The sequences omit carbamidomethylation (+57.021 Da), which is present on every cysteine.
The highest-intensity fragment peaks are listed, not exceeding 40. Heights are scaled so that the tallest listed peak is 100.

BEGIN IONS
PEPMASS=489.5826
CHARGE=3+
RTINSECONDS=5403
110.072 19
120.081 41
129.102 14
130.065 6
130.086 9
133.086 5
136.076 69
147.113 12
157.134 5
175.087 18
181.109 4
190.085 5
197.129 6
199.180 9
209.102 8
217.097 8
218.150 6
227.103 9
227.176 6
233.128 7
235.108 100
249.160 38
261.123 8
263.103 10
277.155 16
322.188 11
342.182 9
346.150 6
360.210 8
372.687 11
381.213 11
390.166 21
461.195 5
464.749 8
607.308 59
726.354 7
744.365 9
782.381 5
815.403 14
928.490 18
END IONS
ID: DFYILAHPEYAK (99%)
Mods: none; Calculated mass: 1465.7242 Da; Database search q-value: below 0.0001
Fragment assignments: 147.113 = y1, 218.150 = y2, 381.213 = y3, 607.308 = y5, 744.365 = y6, 372.687 = y6++, 815.403 = y7, 928.490 = y8, 464.749 = y8++, 263.103 = b2, 129.102 = y1-H2O, 130.086 = y1-NH3, 726.354 = y6-H2O, 235.108 = a2, 181.109 = internal-AH-CO, 199.180 = internal-IL-CO, 209.102 = internal-AH, 227.103 = internal-PE, 227.176 = internal-IL, 249.160 = internal-YI-CO, 277.155 = internal-YI, 322.188 = internal-LAH, 390.166 = internal-PEY, 110.072 = Imm-H, 120.081 = Imm-F, 136.076 = Imm-Y

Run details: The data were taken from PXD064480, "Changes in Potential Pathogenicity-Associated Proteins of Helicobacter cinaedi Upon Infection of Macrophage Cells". Source species: Helicobacter cinaedi CCUG 18818 = ATCC BAA-847. Experimental condition: strain: ATCC BAA-847. enzyme=trypsin. Spectra were acquired on Q Exactive HF.